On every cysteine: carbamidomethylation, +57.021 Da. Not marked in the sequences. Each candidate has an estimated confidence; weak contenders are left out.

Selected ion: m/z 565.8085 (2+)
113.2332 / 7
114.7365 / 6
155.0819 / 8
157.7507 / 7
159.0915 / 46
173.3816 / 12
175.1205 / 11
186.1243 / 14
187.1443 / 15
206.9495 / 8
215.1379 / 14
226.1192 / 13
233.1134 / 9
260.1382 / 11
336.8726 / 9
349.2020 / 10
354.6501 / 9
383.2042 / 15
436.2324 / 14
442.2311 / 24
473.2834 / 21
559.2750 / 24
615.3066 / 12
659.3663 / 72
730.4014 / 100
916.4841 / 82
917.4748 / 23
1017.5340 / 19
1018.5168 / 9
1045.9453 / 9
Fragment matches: y1 175.1205 | y4 473.2834 | y5 659.3663 | y6 730.4014 | y7 916.4841 | y8 1017.5340 | b2 215.1379 | b3-H2O 383.2042 | a2 187.1443 | imm. W 159.0915
Peptide call: LTWAWNALR (99%)
Modified residues: none; Monoisotopic mass: 1129.6033 Da; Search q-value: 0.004; Protein: Dipeptide transport system permease protein DppB (dppB1, A0A0D8FY02); Residues: 66-74; Organism: Ferrimicrobium acidiphilum; Observed mass: 1129.602 Da; Termini: one end was not made by the enzyme; Order not shown by the fragments: N6-L8

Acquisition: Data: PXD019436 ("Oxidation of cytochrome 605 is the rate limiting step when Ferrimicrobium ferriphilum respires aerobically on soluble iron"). Species sampled: Ferrimicrobium acidiphilum DSM 19497. Sample conditions: strain: DSM 19497; material: cells. The peptides result from digestion with trypsin. Acquisition details: instrument Orbitrap Fusion, fragmentation HCD.